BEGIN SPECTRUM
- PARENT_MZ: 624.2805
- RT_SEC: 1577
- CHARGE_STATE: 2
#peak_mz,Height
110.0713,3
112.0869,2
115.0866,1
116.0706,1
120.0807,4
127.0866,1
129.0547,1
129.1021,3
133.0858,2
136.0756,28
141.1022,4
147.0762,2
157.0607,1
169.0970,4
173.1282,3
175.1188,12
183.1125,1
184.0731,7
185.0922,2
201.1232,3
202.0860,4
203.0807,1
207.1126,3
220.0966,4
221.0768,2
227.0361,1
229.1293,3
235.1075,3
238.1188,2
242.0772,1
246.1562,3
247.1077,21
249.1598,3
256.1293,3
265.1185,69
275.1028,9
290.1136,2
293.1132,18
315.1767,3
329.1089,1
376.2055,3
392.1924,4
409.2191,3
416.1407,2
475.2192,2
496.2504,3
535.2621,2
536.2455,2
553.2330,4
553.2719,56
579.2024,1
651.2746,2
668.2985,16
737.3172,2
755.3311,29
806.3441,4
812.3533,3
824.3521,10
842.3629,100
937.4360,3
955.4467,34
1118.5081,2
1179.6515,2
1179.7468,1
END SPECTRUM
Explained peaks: 112.0869 (imm R-NH3), 136.0756 (imm Y), 173.1282 (internal-IS-CO), 175.1188 (y1), 183.1125 (internal-IS-H2O), 201.1232 (internal-IS), 207.1126 (internal-YA-CO), 229.1293 (y2-NH3), 235.1075 (internal-YA), 246.1562 (y2), 265.1185 (a2), 275.1028 (b2-H2O), 293.1132 (b2), 392.1924 (y3-NH3), 409.2191 (y3), 475.2192 (b4-H2O), 496.2504 (y4), 535.2621 (y5-H2O), 536.2455 (y5-NH3), 553.2719 (y5), 651.2746 (y6-NH3), 668.2985 (y6), 737.3172 (y7-H2O), 755.3311 (y7), 824.3521 (y8-H2O), 842.3629 (y8), 937.4360 (y9-H2O), 955.4467 (y9), 1118.5081 (y10)
Shortlist:
1. EYISSDGSYAR (99%)
PTMs: none
Chemical formula: C53H78N14O21
Explained intensity: 80%
Bonds covered: 10 of 10
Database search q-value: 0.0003
Organism: Homo sapiens
Measured neutral mass: 1246.546 Da

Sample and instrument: This sample is of Homo sapiens origin. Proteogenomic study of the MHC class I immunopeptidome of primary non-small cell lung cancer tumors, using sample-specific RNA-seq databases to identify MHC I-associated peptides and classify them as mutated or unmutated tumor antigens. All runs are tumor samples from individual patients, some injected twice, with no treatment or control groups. No digest: the peptides were measured without adding a protease. Instrument for these spectra: orbitrap.